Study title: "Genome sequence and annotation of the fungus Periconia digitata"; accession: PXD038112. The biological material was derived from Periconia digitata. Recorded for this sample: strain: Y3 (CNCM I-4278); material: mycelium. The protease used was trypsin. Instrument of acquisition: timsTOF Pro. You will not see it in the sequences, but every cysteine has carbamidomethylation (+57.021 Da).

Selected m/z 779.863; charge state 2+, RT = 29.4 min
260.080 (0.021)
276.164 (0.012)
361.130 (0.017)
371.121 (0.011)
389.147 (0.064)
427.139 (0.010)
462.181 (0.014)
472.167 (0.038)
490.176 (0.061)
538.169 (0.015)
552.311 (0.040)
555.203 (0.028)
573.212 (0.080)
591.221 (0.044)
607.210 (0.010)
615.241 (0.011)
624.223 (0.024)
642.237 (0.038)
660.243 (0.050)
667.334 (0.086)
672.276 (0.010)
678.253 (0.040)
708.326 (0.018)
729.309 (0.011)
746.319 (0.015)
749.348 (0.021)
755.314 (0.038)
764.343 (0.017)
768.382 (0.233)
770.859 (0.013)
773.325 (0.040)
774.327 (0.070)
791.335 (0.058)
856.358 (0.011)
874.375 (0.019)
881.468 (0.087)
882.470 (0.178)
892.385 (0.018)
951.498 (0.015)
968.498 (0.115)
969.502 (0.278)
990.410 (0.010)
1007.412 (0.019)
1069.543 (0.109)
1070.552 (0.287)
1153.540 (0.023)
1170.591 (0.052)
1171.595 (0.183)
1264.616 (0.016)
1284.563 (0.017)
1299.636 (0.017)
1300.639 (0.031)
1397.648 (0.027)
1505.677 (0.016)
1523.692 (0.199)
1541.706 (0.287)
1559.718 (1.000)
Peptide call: SGDETTSLTDYITR (confident, 99%)
Chemical formula: C64H103N17O28
Bond coverage: 9 of 13
Protein match: Histidine kinase/HSP90-like ATPase domain-containing protein (PDIGIT_LOCUS8746, A0A9W4XS87)
Protein's organism: Periconia digitata
Neutral mass: 1557.711 Da
Residues whose order the peaks leave open: S1-D3, Y11-I12, T13-R14
Peaks accounted for: 276.164 y2 | 371.121 b4-H2O | 462.181 a5 | 472.167 b5-H2O | 490.176 b5 | 552.311 y4 | 573.212 b6-H2O | 591.221 b6 | 660.243 b7-H2O | 667.334 y5 | 678.253 b7 | 768.382 y6 | 770.859 precursor-H2O^2 | 773.325 b8-H2O | 791.335 b8 | 874.375 b9-H2O | 881.468 y7 | 892.385 b9 | 968.498 y8 | 1007.412 b10 | 1069.543 y9 | 1170.591 y10 | 1299.636 y11 | 1397.648 y12-NH3